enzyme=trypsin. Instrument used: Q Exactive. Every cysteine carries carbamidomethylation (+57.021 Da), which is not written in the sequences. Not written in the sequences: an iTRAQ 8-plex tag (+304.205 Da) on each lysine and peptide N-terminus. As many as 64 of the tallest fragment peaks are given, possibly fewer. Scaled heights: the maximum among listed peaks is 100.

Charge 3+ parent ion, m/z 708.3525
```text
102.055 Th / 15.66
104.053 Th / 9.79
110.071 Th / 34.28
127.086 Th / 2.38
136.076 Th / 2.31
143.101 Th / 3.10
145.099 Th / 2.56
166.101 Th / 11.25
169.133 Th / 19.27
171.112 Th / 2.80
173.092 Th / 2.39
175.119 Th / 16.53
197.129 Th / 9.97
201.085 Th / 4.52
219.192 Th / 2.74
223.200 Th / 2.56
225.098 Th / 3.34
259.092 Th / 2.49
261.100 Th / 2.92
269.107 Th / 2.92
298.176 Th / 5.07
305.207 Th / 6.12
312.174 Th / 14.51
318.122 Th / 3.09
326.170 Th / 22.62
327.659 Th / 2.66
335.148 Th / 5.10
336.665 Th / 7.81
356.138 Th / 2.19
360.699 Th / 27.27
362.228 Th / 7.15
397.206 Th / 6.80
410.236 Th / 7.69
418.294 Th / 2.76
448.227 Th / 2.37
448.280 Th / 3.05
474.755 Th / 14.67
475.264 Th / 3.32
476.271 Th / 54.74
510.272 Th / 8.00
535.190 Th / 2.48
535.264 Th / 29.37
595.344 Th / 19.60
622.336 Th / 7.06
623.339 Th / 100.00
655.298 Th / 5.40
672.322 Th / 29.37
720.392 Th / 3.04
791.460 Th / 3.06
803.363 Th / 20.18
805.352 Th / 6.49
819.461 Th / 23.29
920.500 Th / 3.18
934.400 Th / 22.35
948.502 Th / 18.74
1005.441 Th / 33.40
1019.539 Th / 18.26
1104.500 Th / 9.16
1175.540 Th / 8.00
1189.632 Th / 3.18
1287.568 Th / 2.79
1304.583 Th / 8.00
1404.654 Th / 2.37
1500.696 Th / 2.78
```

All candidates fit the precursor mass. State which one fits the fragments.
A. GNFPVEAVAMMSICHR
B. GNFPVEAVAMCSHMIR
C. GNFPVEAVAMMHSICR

C; GNFPVEAVAMMHSICR.

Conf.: 99%
Fragment matches:
- 102.055: imm. E
- 104.053: imm. M
- 110.071: imm. H
- 169.133: internal PV-CO
- 171.112: internal AV
- 173.092: internal EA-CO
- 175.119: y1
- 197.129: internal PV
- 201.085: internal EA
- 225.098: internal HS
- 269.107: internal MH
- 318.122: y2-NH3
- 326.170: internal PVE
- 327.659: y5-H2O^2
- 335.148: y2
- 336.665: y5^2
- 356.138: internal MHS
- 362.228: b1
- 397.206: internal PVEA
- 448.227: y3
- 448.280: a2
- 476.271: b2
- 535.264: y4
- 595.344: a3
- 623.339: b3
- 655.298: y5-NH3
- 672.322: y5
- 720.392: b4
- 803.363: y6
- 819.461: b5
- 934.400: y7
- 948.502: b6
- 1005.441: y8
- 1019.539: b7
- 1104.500: y9
- 1175.540: y10
- 1189.632: b9
- 1287.568: y11-NH3
- 1304.583: y11
- 1500.696: y13